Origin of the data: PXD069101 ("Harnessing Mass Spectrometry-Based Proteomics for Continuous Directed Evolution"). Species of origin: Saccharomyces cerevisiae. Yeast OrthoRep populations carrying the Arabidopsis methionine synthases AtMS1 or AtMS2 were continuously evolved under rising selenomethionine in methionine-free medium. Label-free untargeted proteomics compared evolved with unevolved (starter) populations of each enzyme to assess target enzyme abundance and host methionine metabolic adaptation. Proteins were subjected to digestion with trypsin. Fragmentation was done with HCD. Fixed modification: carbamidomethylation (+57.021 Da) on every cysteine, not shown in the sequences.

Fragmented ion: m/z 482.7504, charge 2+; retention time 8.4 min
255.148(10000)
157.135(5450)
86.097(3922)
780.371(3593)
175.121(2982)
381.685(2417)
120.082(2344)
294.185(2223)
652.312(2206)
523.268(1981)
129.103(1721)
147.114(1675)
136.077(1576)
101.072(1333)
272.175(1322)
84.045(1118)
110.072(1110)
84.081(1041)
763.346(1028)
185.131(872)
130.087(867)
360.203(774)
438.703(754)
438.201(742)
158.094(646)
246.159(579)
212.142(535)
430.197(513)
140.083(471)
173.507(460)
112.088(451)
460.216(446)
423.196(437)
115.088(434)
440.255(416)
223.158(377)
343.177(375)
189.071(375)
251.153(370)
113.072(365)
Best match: AIQEYNAR
Probability correct: 99%
Modifications: none; Elemental formula: C41H65N13O14; Monoisotopic mass: 963.4774 Da; Precursor mass error: +9.2 ppm; Intensity explained: 52%; Backbone bonds with an ion: 6 of 7; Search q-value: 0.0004; Neutral mass: 963.486 Da
Matched peaks: y1 at 175.121 | y2 at 246.159 | y3 at 360.203 | y4 at 523.268 | y5 at 652.312 | y6 at 780.371 | b2 at 185.131 | y1-NH3 at 158.094 | y3-NH3 at 343.177 | y6-NH3 at 763.346 | y6-H2O(2+) at 381.685 | a2 at 157.135 | imm E-H2O at 84.045 | imm L/I at 86.097 | imm Q at 101.072 | imm R-NH3 at 112.088 | imm Y at 136.077